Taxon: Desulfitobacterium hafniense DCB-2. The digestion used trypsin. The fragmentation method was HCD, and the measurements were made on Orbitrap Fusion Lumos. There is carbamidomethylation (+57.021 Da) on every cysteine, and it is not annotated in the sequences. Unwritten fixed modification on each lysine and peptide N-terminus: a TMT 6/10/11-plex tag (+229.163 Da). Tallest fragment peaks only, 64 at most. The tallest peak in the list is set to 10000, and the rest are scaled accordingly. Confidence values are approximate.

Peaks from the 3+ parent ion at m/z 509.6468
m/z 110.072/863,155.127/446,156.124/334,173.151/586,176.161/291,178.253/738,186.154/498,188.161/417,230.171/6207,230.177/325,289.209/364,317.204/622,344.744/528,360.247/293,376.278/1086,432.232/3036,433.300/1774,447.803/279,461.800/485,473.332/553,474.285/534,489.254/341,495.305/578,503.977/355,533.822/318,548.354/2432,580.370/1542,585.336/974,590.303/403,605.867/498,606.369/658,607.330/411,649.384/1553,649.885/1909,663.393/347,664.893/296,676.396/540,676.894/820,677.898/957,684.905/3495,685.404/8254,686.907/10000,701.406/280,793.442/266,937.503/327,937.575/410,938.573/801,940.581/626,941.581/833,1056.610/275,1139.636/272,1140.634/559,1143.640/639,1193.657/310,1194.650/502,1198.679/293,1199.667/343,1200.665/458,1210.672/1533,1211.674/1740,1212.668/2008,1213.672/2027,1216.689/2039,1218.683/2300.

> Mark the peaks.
[(376.278, "y1"), (433.300, "y2"), (580.370, "y3"), (548.354, "y6 2+"), (605.867, "y7 2+"), (317.204, "b1"), (432.232, "b2"), (489.254, "b3"), (590.303, "b4"), (474.285, "b5 2+"), (289.209, "a1"), (230.171, "whole tag"), (606.369, "y7 2+ isotope")]

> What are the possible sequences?
1) SDGTKFGK 0.99

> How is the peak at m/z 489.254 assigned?
The identity of the m/z 489.254 peak is b3: the first 3 residues (SDG), charge 1+.

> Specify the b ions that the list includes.
b1, b2, b3, b4 and b5.